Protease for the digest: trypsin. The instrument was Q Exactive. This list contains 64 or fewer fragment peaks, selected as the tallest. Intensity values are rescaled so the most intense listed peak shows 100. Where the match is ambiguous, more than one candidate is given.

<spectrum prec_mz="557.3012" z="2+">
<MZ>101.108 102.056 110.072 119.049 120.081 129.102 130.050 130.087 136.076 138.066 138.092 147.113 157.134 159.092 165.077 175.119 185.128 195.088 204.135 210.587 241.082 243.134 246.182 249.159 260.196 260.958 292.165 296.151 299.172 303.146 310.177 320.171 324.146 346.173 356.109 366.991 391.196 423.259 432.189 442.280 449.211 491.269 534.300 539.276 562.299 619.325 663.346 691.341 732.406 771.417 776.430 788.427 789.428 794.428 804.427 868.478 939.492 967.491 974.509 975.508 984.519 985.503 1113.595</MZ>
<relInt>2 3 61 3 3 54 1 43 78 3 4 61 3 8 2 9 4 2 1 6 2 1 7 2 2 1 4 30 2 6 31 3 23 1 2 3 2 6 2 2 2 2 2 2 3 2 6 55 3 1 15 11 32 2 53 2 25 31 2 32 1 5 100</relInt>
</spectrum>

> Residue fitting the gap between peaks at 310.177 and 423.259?
Gap: 113.082 | Match: leucine or isoleucine (L/I) | Residue mass: 113.084

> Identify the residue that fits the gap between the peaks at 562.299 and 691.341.
Taking the difference yields 129.042, in agreement with glutamate (E), residue mass 129.043.

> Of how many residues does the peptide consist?
8 residues.

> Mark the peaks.
imm. K: 101.108
imm. E: 102.056
y1-H2O: 129.102
y1-NH3: 130.087
imm. Y: 136.076
y1: 147.113
EL internal: 243.134
y2-H2O: 292.165
b2-NH3: 303.146
y2: 310.177
b2: 320.171
b5++: 346.173
y3: 423.259
b3-NH3: 432.189
b3: 449.211
a4: 534.300
b4: 562.299
a5: 663.346
b5: 691.341
a6: 776.430
y6: 794.428
b6: 804.427
a7: 939.492
b7: 967.491
p: 1113.595

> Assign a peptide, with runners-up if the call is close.
1. YRELELYK 0.99

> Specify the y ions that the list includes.
y1, y2, y3 and y6.

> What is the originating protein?
Regulatory protein RapG (rapG, O32294), residues 336 to 343.